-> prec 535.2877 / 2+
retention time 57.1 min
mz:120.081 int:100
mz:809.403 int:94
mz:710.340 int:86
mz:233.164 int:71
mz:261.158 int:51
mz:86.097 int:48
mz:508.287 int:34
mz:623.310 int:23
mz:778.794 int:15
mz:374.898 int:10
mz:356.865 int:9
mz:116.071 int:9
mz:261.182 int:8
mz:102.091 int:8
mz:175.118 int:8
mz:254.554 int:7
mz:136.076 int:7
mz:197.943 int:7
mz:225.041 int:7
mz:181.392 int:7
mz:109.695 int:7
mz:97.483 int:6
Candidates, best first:
1. FLVSN[Deamidated]GYLR, 99%
Modified residues: deamidation on N5
Formula: C50H76N12O14
Error: +0.4 ppm
Intensity explained: 84%
Backbone bonds with an ion: 5 of 8
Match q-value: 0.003
Protein: Uncharacterized protein (GSPATT00025264001, A0EB63)
Protein positions: 454-462
Organism: Paramecium tetraurelia
Precursor neutral mass: 1068.561 Da
Order not shown by the fragments: F1-L2, G6-L8
Ions assigned: 175.118 y1 | 508.287 y4 | 623.310 y5 | 710.340 y6 | 809.403 y7 | 261.158 b2 | 233.164 a2 | 86.097 imm L/I | 120.081 imm F | 136.076 imm Y

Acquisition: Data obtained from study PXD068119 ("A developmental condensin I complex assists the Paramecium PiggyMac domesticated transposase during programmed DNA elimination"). Sample species: Paramecium tetraurelia. The enzyme used for digestion was trypsin. For these measurements the instrument was timsTOF Pro 2.